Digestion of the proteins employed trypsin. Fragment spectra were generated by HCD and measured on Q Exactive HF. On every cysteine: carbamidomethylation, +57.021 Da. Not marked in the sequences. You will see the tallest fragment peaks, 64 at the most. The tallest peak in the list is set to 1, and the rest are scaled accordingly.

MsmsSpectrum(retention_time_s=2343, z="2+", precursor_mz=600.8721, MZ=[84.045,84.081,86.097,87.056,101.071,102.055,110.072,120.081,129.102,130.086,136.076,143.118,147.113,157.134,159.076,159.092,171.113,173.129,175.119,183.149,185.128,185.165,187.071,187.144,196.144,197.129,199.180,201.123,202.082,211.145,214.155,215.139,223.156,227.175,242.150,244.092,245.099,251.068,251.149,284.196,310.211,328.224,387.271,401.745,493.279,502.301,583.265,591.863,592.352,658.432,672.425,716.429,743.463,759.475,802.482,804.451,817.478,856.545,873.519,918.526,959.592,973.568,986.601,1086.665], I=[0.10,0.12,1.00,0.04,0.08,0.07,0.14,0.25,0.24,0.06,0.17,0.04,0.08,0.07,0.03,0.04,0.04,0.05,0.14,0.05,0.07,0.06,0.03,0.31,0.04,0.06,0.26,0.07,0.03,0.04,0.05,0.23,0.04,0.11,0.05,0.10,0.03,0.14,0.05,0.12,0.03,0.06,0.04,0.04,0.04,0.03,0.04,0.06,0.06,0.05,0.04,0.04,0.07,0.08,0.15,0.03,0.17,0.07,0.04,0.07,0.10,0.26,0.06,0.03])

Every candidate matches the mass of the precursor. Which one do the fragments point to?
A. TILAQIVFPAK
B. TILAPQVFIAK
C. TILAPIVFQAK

C
b and y ions that find a matching peak: 7 for A, 7 for B and 9 for C.

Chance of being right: 0.99
Peak assignments: 84.045: immonium Q-NH3 | 84.081: immonium K-NH3 | 86.097: immonium L/I | 101.071: immonium Q | 120.081: immonium F | 129.102: y1-H2O | 130.086: y1-NH3 | 147.113: y1 | 157.134: int LA-CO | 183.149: int PI-CO | 185.128: int LA | 187.144: a2 | 197.129: b2-H2O | 201.123: y2-NH3 | 211.145: int PI | 215.139: b2 | 310.211: b3-H2O | 328.224: b3 | 401.745: y7^2 | 493.279: y4 | 591.863: precursor-H2O^2 | 592.352: y5 | 802.482: y7 | 873.519: y8 | 986.601: y9
Looks chimeric with: ILGVTTLDIVR, charge 2, m/z 600.37; its peaks: 175.119: y1 | 227.175: b2 | 284.196: b3 | 387.271: y3 | 502.301: y4 | 716.429: y6 | 817.478: y7 | 973.568: y9